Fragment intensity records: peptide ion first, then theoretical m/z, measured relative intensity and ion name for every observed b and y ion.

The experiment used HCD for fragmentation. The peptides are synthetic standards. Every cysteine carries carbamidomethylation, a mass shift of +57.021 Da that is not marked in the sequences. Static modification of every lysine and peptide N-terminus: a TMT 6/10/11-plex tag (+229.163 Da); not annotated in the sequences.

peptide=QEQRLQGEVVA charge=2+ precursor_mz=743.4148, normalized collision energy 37
189.123 9 y2+
358.229 10 b1+
442.761 2 b5++
487.271 13 b2+
506.790 7 b6++
535.301 6 b7++
599.823 100 b8++
615.330 5 b3+
649.357 50 b9++
698.891 26 b10++
771.431 2 b4+
871.500 2 y8+
884.515 1 b5+
999.558 7 y9+
1012.574 1 b6+
1128.601 4 y10+
1198.638 7 b8+
1297.706 3 b9+

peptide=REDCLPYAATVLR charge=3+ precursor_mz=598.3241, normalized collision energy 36
175.119 22 y1+
193.639 2 b1++
258.161 4 b2++
288.203 3 y2+
315.674 100 b3++
387.271 3 y3+
395.689 48 b4++
445.758 7 y8++
452.231 23 b5++
488.319 9 y4+
500.758 23 b6++
559.356 17 y5+
582.289 21 b7++
617.808 19 b8++
630.393 34 y6+
653.327 16 b9++
703.850 15 b10++
704.350 4 y12++
753.385 4 b11++
790.372 6 b4+
793.457 30 y7+
809.927 2 b12++
890.509 58 y8+
903.456 10 b5+
1003.594 6 y9+
1163.624 18 y10+

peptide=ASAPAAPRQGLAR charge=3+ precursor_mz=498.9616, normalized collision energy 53
175.119 63 y1+
246.156 6 y2+
301.207 22 b1+
359.240 2 y3+
388.239 56 b2+
399.241 3 y7++
416.262 10 y4+
459.276 100 b3+
476.282 4 b8++
518.804 3 y10++
544.320 9 y5+
554.323 3 y11++
556.329 11 b4+
568.822 1 b10++
627.366 18 b5+
698.403 7 b6+

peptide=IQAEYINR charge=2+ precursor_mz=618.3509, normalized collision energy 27
175.119 83 y1+
289.162 10 y2+
343.254 90 b1+
402.246 4 y3+
471.313 31 b2+
542.350 15 b3+
565.309 75 y4+
671.393 100 b4+
694.352 10 y5+
765.389 23 y6+
834.456 50 b5+
893.448 64 y7+
947.540 42 b6+
1061.583 36 b7+

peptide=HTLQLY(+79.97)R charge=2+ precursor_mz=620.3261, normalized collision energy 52
175.119 100 y1+
367.229 53 b1+
418.149 13 y2+
468.277 47 b2+
531.233 6 y3+
581.361 21 b3+
709.419 15 b4+
772.375 5 y5+
873.423 7 y6+

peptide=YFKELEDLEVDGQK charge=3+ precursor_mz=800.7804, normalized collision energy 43
376.276 75 y1+
393.234 59 b1+
449.284 12 b3++
504.334 14 y2+
513.805 41 b4++
540.302 19 b2+
561.356 100 y3+
570.347 13 b5++
634.868 14 b6++
676.383 34 y4+
692.382 100 b7++
748.924 10 b8++
775.451 16 y5+
813.445 13 b9++
897.560 5 b3+
904.494 7 y6+
920.493 4 b11++
1017.578 7 y7+
1026.602 7 b4+
1132.605 4 y8+
1139.687 2 b5+
1268.729 3 b6+
1383.756 5 b7+

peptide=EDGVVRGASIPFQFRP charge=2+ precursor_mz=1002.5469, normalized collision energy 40
116.071 11 y1+
272.172 11 y2+
359.213 18 b1+
419.240 9 y3+
474.240 49 b2+
531.261 20 b3+
547.299 6 y4+
550.799 8 b9++
607.341 9 b10++
630.330 29 b4+
638.352 5 y11++
655.867 13 b11++
694.367 10 y5+
729.398 30 b5+
765.931 100 y14++
791.420 40 y6+
793.430 30 b13++
823.444 19 y15++
866.965 14 b14++
904.504 8 y7+
945.015 15 b15++
1062.573 9 y9+
1119.595 29 y10+
1213.674 10 b10+
1457.795 8 b12+